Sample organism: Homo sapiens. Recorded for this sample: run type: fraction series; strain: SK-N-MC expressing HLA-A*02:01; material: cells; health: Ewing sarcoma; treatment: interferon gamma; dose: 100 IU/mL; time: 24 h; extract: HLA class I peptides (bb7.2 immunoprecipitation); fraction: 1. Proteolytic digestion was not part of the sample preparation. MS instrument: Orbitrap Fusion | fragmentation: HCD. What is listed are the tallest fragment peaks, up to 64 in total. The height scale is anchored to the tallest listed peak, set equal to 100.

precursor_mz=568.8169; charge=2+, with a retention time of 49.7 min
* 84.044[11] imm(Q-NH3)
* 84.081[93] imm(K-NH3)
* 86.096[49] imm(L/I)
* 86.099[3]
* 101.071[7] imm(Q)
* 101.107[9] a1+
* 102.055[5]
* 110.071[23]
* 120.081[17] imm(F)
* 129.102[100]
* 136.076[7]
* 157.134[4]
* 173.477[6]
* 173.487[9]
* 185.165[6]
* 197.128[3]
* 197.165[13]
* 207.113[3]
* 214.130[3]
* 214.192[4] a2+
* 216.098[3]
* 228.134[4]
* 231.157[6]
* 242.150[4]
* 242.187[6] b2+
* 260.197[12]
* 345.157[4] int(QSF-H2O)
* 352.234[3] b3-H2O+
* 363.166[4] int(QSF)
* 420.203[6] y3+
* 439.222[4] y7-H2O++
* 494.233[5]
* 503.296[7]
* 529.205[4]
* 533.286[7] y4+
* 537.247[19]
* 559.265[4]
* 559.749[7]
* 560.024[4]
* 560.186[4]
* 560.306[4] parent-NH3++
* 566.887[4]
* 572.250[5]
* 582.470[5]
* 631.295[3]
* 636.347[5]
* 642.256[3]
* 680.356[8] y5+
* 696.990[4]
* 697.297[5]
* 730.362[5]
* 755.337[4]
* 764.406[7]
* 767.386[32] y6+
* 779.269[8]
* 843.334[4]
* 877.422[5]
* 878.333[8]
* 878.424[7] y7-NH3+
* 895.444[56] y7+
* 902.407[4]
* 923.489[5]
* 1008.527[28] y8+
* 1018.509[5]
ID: KIQSFINRM
Estimated confidence: 0.99
Competing matches: none close
Calculated mass: 1135.6172 Da
Share of listed intensity explained: 50%
Bonds covered: 6 of 8
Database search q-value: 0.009
Species: Homo sapiens
Observed mass: 1135.619 Da